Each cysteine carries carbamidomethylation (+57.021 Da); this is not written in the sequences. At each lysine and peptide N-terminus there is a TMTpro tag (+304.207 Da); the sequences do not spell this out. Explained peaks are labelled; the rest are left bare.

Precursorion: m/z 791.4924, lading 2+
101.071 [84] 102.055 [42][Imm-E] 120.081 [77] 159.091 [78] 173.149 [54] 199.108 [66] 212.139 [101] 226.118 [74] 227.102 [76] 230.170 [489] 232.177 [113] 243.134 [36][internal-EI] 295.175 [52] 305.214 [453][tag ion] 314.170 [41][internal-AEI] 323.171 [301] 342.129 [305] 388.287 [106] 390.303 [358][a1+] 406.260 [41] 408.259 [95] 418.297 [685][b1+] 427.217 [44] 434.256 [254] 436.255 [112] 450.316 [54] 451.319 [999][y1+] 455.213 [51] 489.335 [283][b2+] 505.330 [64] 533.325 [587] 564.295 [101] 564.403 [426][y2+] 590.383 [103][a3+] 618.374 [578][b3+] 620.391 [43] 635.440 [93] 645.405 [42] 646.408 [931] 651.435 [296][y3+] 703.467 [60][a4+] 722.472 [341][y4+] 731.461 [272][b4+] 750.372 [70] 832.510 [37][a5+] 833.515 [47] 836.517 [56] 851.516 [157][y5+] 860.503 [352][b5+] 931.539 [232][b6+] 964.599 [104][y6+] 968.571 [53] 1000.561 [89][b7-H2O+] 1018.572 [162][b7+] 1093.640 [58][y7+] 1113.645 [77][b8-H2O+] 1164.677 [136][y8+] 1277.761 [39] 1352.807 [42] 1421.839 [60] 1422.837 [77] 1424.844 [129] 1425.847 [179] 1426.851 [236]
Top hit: IAEIEASLK
Estimated confidence: 0.99
Other candidates: none
Mods: only the fixed ones | Calculated monoisotopic mass: 1580.9635 Da | Precursor mass error: +4.3 ppm | Matched intensity: 54% | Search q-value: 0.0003

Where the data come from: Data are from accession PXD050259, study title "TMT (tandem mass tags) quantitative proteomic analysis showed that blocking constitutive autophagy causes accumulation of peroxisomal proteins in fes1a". Species of origin: Arabidopsis thaliana. Sample details: material: seedlings; medium: MS solid medium. enzyme=trypsin. Instrument and fragmentation method: Q Exactive HF, HCD.